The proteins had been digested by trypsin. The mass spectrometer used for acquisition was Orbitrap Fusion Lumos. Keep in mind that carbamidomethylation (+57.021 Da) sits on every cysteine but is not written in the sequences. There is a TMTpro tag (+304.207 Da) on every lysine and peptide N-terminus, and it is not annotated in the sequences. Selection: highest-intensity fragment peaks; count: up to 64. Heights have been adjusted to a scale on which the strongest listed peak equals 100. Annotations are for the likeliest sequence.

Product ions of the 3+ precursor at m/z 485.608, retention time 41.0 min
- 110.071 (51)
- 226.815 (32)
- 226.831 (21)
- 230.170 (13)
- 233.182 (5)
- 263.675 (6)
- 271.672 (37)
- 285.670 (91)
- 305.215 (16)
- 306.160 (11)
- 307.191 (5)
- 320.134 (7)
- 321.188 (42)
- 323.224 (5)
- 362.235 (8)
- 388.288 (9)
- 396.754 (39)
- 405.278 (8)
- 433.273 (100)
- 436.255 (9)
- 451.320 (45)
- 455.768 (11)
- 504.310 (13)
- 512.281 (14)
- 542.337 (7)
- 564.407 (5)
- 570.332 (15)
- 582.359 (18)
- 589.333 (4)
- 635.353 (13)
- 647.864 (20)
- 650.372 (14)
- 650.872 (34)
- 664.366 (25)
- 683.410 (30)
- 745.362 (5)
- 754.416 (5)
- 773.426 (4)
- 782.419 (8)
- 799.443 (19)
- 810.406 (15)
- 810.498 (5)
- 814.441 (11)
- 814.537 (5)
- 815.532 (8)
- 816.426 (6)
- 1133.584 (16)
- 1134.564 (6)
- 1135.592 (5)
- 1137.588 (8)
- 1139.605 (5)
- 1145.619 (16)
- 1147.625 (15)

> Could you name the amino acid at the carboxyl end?
Residue: lysine (K).

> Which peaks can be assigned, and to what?
451.320: y1 +K, 582.359: y2 +M, 683.410: y3 +T, 814.441: y4 +M, 362.235: b1 +G, 433.273: b2 +A, 570.332: b3 +H, 285.670: b3(2+), 321.188: b4(2+) +A, 405.278: a2, 542.337: a3, 110.071: immonium H, 305.215: tag ion

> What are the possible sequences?
GAHAMTMK (prob. 0.99)

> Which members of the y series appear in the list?
y1, y2, y3 and y4.

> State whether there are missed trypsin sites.
There are none.

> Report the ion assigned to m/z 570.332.
m/z 570.332 represents b3, namely the first 3 residues (GAH), charge 1+.